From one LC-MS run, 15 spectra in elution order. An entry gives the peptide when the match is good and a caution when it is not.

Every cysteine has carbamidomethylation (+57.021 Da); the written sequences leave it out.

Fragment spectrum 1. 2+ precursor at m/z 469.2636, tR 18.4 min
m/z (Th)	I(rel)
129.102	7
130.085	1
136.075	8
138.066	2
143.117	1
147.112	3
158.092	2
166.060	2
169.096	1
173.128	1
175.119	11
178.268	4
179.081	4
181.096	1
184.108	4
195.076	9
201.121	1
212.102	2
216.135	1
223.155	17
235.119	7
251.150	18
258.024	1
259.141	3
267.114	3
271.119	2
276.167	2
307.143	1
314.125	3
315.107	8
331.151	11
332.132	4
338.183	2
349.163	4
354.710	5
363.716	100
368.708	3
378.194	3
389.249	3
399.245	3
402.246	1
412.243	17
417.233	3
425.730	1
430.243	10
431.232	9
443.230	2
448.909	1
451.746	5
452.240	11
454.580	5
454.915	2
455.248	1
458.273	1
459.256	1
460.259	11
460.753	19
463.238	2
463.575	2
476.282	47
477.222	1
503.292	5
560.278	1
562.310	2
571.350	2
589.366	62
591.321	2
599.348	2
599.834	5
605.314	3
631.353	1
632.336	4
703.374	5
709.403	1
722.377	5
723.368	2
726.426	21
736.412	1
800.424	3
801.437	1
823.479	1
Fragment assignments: {"175.119": "y1 +R", "276.167": "y2 +T", "389.249": "y3 +L", "476.282": "y4 +S", "589.366": "y5 +L", "726.426": "y6 +H", "363.716": "y6^2", "823.479": "y7 +P", "412.243": "y7^2", "212.102": "b2 +NP", "349.163": "b3 +H", "158.092": "y1-17", "259.141": "y2-17", "458.273": "y4-18", "459.256": "y4-17", "709.403": "y6-17", "354.710": "y6-18^2", "195.076": "b2-17", "331.151": "b3-18", "332.132": "b3-17", "184.108": "a2", "460.259": "precursor-18^2", "460.753": "precursor-17^2", "173.128": "int LS-28", "201.121": "int LS", "223.155": "int HL-28", "235.119": "int PH", "251.150": "int HL", "338.183": "int HLS"}
Peptide: NPHLSLTR
Probability: 99%
Competing matches: none

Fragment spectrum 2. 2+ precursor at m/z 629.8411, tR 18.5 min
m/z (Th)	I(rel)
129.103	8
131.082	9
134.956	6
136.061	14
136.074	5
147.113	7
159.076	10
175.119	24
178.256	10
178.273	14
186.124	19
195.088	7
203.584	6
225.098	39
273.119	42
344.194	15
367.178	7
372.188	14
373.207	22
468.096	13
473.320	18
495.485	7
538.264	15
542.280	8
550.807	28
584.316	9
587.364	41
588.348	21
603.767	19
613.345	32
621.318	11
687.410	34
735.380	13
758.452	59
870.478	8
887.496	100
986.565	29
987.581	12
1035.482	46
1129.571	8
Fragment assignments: {"175.119": "y1 +R", "473.320": "y4 +VAK", "588.348": "y5 +D", "687.410": "y6 +V", "758.452": "y7 +A", "887.496": "y8 +E", "986.565": "y9 +V", "550.807": "y10^2 +N", "159.076": "b2 +SA", "273.119": "b3 +N", "372.188": "b4 +V", "131.082": "a2", "344.194": "a4"}
Peptide: SANVEAVDVAKR
Probability: 99%
Competing matches: none
Species: Mus musculus

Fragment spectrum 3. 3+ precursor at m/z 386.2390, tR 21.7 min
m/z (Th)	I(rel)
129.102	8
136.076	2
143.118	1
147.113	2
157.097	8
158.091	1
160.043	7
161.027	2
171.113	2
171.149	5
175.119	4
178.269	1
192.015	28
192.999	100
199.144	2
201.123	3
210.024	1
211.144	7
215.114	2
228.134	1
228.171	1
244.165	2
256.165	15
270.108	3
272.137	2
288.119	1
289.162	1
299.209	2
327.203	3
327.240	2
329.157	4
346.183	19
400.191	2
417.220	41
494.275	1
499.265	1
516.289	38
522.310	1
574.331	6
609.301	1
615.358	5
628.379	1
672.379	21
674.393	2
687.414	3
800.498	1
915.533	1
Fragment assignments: {"147.113": "y1 +K", "574.331": "y5", "687.414": "y6 +L", "800.498": "y7 +I", "915.533": "y8 +D", "522.310": "y9^2 +K", "129.102": "y1-18", "228.171": "y2-18"}
Peptide: IKDILGDRVK
Probability: 90%
Competing matches: none
Species: Mus musculus

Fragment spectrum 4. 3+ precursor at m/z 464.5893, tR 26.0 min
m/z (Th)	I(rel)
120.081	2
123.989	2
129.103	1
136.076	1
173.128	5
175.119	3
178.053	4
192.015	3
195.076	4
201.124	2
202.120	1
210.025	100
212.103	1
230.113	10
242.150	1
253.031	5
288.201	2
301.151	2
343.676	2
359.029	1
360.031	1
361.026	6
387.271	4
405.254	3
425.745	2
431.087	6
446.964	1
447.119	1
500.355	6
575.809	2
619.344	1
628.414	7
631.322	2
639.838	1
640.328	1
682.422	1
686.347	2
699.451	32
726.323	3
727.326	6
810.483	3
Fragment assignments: {"575.809": "y9^2", "639.838": "y10^2 +Q", "242.150": "b2 +LQ", "129.103": "y1-18", "631.322": "y10-17^2"}
Peptide: LQDWALRQPHK
Probability: 60%
Competing matches: none
Another precursor seems to contribute: TQAQIVLR [z=2] - y1 175.119, b2 230.113, y2 288.201, b3 301.151, y3 387.271, y4 500.355, y5 628.414, y6 699.451

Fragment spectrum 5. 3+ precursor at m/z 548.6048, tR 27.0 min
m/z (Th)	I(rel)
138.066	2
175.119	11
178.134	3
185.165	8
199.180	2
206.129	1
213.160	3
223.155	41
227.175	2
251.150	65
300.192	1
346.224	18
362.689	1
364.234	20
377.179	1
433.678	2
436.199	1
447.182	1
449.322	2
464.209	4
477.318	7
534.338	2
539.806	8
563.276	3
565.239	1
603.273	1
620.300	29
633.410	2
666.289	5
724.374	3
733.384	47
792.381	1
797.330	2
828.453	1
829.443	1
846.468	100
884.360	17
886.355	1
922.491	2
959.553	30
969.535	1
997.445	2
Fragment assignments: {"175.119": "y1 +R", "724.374": "y6", "362.689": "y6^2", "792.381": "b7"}
Peptide: RWGFGTSQPSHEVR
Probability: 60%
Competing matches: none
Another precursor seems to contribute: HLIIGVSSDR [z=2] - b2 251.150, b3 364.234, y3 377.179, y4 464.209, b4 477.318, b5 534.338, y5 563.276, y6 620.300, b6 633.410, y7 733.384, y8 846.468, y9 959.553

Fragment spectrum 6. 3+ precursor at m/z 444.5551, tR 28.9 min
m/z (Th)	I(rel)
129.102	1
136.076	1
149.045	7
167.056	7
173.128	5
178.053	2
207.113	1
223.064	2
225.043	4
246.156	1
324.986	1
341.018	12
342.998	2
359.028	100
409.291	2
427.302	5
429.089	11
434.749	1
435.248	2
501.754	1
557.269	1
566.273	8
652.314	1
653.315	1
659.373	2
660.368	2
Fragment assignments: {"246.156": "y2 +AR", "501.754": "y8^2", "566.273": "y9^2 +E", "557.269": "y9-18^2", "173.128": "a2"}
Peptide: SIEDRVQEEAR
Probability: 90%
Competing matches: none

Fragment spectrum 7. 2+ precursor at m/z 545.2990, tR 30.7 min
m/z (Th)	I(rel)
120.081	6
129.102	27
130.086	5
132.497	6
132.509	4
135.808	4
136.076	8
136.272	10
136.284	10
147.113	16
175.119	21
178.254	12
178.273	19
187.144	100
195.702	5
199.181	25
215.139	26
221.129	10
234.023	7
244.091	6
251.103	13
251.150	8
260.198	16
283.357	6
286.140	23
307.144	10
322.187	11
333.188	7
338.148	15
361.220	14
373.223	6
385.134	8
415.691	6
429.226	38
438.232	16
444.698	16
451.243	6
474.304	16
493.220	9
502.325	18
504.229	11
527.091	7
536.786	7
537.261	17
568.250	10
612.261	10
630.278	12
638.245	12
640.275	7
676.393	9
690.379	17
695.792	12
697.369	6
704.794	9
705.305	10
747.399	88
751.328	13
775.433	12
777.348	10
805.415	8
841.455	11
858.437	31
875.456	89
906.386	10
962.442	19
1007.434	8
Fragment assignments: {"175.119": "y1 +R", "361.220": "y3 +SV", "474.304": "y4 +L", "690.379": "y6 +SE", "747.399": "y7 +G", "875.456": "y8 +Q", "438.232": "y8^2", "215.139": "b2 +TL", "858.437": "y8-17", "429.226": "y8-18^2", "187.144": "a2", "536.786": "precursor-17^2"}
Peptide: TLQGSELSVR
Probability: 99%
Competing matches: none
Species: Mus musculus

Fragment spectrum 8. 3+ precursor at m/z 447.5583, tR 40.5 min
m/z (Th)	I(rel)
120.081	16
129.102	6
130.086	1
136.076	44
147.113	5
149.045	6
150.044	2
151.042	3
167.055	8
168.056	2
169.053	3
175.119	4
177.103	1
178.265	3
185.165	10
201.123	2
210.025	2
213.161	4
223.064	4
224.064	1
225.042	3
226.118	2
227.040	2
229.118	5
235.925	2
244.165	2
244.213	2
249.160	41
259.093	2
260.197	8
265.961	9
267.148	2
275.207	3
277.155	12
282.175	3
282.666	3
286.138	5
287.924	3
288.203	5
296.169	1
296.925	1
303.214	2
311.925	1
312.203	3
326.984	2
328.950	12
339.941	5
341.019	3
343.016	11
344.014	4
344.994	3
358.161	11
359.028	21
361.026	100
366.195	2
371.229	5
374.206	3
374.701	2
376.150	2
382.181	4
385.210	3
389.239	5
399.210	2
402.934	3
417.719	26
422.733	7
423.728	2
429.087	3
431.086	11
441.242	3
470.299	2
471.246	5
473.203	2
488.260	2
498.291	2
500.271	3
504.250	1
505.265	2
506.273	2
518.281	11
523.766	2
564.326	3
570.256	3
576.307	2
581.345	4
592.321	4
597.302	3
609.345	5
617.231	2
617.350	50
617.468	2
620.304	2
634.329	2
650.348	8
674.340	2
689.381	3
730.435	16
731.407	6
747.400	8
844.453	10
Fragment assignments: {"147.113": "y1 +K", "244.165": "y2 +P", "620.304": "y5 +DFN", "374.701": "y6^2 +K", "523.766": "y9^2 +SNP", "597.302": "y10^2 +F", "382.181": "b3 +FFS", "129.102": "y1-18", "130.086": "y1-17", "366.195": "y6-17^2", "471.246": "y8-18^2", "267.148": "a2", "120.081": "Imm-F"}
Peptide: FFSNPKDFNPK
Probability: 90%
Competing matches: none
Another precursor seems to contribute: VLDGIPPPYDKK [z=3] - b2 213.161, y2 275.207, b4 385.210, b5 498.291, y5 650.348, y6 747.400, y7 844.453

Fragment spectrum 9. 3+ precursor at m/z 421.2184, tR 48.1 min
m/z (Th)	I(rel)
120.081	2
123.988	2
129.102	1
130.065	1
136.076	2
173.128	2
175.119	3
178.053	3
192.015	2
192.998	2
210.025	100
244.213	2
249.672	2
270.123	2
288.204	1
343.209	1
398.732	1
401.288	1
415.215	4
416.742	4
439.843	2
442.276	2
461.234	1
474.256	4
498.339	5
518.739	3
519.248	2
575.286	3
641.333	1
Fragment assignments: {"175.119": "y1 +R", "288.204": "y2 +I", "442.276": "y4 +PG", "343.209": "y6^2 +SR", "416.742": "y7^2 +F", "474.256": "y8^2 +D", "415.215": "precursor-18^3", "120.081": "Imm-F"}
Peptide: QWDFSRPGIR
Probability: 90%
Competing matches: none

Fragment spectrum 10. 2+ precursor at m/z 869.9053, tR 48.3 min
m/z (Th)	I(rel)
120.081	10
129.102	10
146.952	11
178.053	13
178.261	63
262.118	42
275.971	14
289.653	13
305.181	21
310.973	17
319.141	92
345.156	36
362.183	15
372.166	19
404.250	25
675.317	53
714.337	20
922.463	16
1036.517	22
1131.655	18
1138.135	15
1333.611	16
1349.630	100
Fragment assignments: {"305.181": "y3 +GTK", "404.250": "y4 +V", "922.463": "y8", "1036.517": "y9 +N", "1349.630": "y12 +PTD", "675.317": "y12^2", "262.118": "b2 +FN", "319.141": "b3 +G", "129.102": "y1-18", "372.166": "b4-18", "120.081": "Imm-F"}
Peptide: FNGAPTDNFQQDVGTK
Probability: 90%
Competing matches: none
Species: Mus musculus

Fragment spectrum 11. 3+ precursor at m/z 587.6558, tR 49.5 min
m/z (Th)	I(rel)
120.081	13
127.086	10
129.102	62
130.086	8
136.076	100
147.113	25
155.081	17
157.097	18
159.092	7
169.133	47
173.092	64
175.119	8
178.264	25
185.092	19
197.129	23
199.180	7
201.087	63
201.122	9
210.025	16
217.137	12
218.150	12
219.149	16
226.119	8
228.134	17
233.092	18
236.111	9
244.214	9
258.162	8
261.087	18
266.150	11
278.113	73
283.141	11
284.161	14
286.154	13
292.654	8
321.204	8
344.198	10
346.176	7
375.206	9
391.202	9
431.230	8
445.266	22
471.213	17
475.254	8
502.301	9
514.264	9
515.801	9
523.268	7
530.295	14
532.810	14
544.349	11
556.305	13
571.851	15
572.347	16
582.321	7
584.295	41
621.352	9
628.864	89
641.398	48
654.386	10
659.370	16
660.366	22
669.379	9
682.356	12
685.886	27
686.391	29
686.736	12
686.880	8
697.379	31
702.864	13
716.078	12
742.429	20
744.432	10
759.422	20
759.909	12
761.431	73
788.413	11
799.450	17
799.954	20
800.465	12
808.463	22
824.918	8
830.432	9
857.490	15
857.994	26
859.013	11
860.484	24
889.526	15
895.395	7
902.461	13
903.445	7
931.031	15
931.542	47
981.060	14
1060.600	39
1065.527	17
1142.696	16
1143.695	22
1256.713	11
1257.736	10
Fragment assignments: {"147.113": "y1 +K", "218.150": "y2 +A", "475.254": "y4 +QE", "660.366": "y6 +GK", "860.484": "y8 +TV", "1060.600": "y10 +SL", "1256.713": "y12 +PV", "628.864": "y12^2", "685.886": "y13^2 +N", "742.429": "y14^2 +I", "799.450": "y15^2 +N", "278.113": "b2 +YN", "391.202": "b3 +I", "129.102": "y1-18", "130.086": "y1-17", "201.122": "y2-17", "261.087": "b2-17", "266.150": "int PVS-18", "284.161": "int PVS", "136.076": "Imm-Y", "686.391": "y13^2 isotope", "799.954": "y15^2 isotope"}
Peptide: YNINPVSLTVGKQEAK
Probability: 99%
Competing matches: none
Species: Mus musculus
Another precursor seems to contribute: RGPCIIYNEDNGIIK [z=3] - b4 471.213, y5 544.349, b5 584.295, y6 659.370, b6 697.379, y7 788.413, y8 902.461, y9 1065.527

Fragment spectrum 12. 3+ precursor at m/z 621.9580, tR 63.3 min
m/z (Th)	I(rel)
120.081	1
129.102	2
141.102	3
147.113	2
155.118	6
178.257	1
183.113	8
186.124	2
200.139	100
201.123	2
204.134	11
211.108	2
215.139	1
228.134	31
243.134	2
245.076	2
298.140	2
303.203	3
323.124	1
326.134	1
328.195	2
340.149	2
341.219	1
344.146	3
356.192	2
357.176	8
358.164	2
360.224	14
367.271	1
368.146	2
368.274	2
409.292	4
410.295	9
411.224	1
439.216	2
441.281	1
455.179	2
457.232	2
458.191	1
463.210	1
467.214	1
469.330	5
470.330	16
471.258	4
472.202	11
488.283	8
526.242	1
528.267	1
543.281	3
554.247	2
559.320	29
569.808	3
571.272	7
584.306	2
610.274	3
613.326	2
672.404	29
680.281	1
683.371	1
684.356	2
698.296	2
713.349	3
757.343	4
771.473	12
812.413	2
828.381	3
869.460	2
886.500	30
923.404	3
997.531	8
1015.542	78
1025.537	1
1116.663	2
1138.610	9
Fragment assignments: {"463.210": "y3 +QCR", "610.274": "y4 +F", "757.343": "y5 +F", "828.381": "y6 +A", "698.296": "b6", "923.404": "b9 +PAG", "680.281": "b6-18", "120.081": "Imm-F"}
Peptide: HQEAMTPAGLAFFQCR
Probability: 90%
Competing matches: none
Species: Mus musculus
Another precursor seems to contribute: NIEDVIAQGVGK [z=2] - y1 147.113, y2 204.134, b2 228.134, y3 303.203, b3 357.176, y4 360.224, b4 472.202, y5 488.283, y6 559.320, b5 571.272, y7 672.404, b6 684.356, y8 771.473, y9 886.500, y10 1015.542

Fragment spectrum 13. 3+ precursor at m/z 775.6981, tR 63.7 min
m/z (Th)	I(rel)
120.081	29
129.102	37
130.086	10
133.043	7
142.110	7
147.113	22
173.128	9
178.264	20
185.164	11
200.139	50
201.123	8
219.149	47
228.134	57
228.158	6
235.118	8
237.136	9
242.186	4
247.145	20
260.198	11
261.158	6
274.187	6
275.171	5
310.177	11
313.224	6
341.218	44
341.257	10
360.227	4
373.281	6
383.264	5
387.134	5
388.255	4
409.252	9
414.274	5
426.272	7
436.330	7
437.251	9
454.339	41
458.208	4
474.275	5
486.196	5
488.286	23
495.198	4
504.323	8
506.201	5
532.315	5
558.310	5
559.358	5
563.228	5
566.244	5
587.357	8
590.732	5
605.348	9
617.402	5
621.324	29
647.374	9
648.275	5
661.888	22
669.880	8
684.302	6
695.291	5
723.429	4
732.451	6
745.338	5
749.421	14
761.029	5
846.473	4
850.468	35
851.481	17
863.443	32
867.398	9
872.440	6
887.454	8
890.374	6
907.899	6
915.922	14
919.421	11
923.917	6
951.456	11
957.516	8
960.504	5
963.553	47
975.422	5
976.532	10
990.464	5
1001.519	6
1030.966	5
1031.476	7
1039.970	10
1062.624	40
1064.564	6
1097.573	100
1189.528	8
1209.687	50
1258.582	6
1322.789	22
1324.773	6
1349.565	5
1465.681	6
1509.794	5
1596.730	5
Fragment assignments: {"147.113": "y1 +K", "275.171": "y2 +Q", "388.255": "y3 +L", "647.374": "y6 +STA", "863.443": "y8 +SE", "976.532": "y9 +L", "1465.681": "y13", "1596.730": "y14 +M", "867.398": "y15^2 +H", "915.922": "y16^2 +P", "1039.970": "y18^2 +FT", "247.145": "b2 +FV", "1189.528": "b10", "1349.565": "b11 +C", "129.102": "y1-18", "130.086": "y1-17", "1030.966": "y18-18^2", "1031.476": "y18-17^2", "219.149": "a2", "120.081": "Imm-F", "133.043": "Imm-C(cam)"}
Peptide: FVFTPHMEAECLSESTALQK
Probability: 99%
Competing matches: none
Species: Mus musculus
Another precursor seems to contribute: NILFVITKPDVYK [z=2] - b2 228.134, y2 310.177, b3 341.218, b4 488.286, b5 587.357, y5 621.324, y6 749.421, y7 850.468, y8 963.553, y9 1062.624, y10 1209.687

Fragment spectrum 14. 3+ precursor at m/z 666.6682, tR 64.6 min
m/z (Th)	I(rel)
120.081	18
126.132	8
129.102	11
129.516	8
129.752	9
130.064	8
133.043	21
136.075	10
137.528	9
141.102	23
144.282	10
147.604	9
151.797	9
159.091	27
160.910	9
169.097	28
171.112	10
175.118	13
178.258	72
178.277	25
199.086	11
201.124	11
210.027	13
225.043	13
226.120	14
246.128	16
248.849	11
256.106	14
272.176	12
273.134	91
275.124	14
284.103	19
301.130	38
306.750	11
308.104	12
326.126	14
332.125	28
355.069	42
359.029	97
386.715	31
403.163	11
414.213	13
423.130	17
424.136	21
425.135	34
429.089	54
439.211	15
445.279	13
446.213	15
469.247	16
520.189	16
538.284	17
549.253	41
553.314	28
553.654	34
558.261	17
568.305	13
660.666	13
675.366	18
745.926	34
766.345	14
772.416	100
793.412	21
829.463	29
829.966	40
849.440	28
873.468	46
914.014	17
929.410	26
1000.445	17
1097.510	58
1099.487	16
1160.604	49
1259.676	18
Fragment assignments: {"445.279": "y4", "675.366": "y6 +TE", "772.416": "y7 +P", "386.715": "y7^2", "873.468": "y8 +T", "1160.604": "y11 +GMV", "1259.676": "y12 +V", "849.440": "y16^2", "301.130": "b2 +NW", "414.213": "b3 +L", "129.102": "y1-18", "284.103": "b2-17", "439.211": "b8-18^2", "273.134": "a2", "660.666": "precursor-18^3", "326.126": "int MGH", "159.091": "Imm-W"}
Peptide: NWLMGHVGMVTPTEQGLK
Probability: 90%
Competing matches: none
Species: Mus musculus

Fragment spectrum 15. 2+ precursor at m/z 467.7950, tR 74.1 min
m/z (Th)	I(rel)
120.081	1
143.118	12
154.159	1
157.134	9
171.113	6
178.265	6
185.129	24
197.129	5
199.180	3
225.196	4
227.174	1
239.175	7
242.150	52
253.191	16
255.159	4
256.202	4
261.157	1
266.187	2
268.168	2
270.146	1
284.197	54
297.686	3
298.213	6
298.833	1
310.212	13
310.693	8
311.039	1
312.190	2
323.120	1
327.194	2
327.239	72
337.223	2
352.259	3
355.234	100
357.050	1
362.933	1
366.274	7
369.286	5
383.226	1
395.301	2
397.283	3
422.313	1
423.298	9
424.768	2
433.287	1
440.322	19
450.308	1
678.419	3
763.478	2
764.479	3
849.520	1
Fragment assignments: {"764.479": "y6", "171.113": "b2 +GI", "242.150": "b3 +A", "143.118": "a2"}
Peptide: GIAYVKRK
Probability: 65%
Competing matches: none

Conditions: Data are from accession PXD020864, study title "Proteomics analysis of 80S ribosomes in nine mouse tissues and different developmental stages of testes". Species sampled: Mus musculus. Recorded for this sample: material: liver; time: adult; extract: 80S ribosome (monosome) proteins. Cleaved with trypsin. Run on Orbitrap Fusion Lumos, fragmented with HCD.